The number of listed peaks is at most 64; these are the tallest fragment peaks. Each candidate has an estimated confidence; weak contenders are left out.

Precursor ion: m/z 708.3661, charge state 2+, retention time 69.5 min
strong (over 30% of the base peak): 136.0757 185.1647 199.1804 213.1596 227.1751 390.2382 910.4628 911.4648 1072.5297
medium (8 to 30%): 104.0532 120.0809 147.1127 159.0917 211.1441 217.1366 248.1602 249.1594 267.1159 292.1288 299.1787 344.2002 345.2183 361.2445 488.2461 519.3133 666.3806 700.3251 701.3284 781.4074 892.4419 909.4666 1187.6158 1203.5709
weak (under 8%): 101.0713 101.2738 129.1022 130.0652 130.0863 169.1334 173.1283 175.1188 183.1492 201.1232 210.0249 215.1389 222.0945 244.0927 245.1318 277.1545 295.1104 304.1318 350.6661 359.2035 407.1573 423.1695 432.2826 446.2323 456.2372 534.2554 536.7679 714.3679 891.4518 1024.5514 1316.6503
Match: VLMYQDFSALTK
Estimated probability: 0.99
Formula: C65H102N14O19S
Calculated mass: 1414.7166 Da
Cleavages seen: 11 of 11
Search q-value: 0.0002
Neutral mass: 1414.718 Da
Order taken from the database: none
Peak annotations: imm Q = 101.0713, imm M = 104.0532, imm F = 120.0809, y1-18 = 129.1022, y1-17 = 130.0863, imm Y = 136.0757, y1 = 147.1127, a2 = 185.1647, b2 = 213.1596, int. LT = 215.1389, int. LM-28 = 217.1366, int. QD = 244.0927, int. LM = 245.1318, y2 = 248.1602, int. MY-28 = 267.1159, int. YQ = 292.1288, int. MY = 295.1104, b3 = 344.2002, y3 = 361.2445, int. YQD = 407.1573, int. MYQ = 423.1695, y4 = 432.2826, y8-18^2 = 446.2323, y5 = 519.3133, y9^2 = 536.7679, y6 = 666.3806, y7 = 781.4074, y8-18 = 891.4518, y8-17 = 892.4419, y8 = 909.4666, y9 = 1072.5297, y10 = 1203.5709, y11 = 1316.6503

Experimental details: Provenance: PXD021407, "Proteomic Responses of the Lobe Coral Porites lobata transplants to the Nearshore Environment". Sample origin: Porites lobata. The sample: material: coral fragment; extract: host S9 post-mitochondrial protein fraction, tryptic digest. Enzymatic digestion was performed using trypsin. The peptide ions were fragmented by HCD; the mass spectrometer was Q Exactive.